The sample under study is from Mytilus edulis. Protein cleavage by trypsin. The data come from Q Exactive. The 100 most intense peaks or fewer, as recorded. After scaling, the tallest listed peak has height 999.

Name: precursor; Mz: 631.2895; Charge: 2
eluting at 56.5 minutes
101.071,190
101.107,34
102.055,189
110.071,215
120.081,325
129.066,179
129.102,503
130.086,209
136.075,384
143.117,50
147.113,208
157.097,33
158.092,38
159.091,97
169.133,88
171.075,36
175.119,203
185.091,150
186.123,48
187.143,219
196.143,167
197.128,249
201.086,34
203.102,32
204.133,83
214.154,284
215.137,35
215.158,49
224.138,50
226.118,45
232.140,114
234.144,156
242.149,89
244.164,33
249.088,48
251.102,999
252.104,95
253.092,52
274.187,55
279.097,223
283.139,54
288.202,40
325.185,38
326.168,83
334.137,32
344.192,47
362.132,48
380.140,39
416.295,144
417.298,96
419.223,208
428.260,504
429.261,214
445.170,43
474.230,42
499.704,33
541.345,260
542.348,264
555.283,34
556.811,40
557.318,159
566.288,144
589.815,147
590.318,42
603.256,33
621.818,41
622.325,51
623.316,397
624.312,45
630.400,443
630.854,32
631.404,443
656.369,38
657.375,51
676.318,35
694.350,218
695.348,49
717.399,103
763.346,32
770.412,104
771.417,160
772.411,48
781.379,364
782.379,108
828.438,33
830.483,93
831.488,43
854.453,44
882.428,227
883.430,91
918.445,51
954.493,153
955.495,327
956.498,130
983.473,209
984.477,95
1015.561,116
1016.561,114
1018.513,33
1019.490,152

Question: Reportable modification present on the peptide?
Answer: Modifications to report: none.

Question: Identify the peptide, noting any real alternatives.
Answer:
- DYTTSAGFGQSK	confident, 99%

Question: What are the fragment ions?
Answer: {"147.113": "y1", "234.144": "y2", "419.223": "y4", "566.288": "y5", "623.316": "y6", "694.350": "y7", "781.379": "y8", "882.428": "y9", "983.473": "y10", "279.097": "b2", "380.140": "b3", "129.102": "y1-H2O", "130.086": "y1-NH3", "344.192": "y3-H2O", "362.132": "b3-H2O", "251.102": "a2", "101.071": "imm Q", "101.107": "imm K", "120.081": "imm F", "136.075": "imm Y", "252.104": "a2 M+1", "695.348": "y7 M+1", "782.379": "y8 M+1", "883.430": "y9 M+1", "984.477": "y10 M+1"}

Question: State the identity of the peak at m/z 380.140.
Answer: For m/z 380.140, the assignment is b3: the first 3 residues (DYT), charge 1+.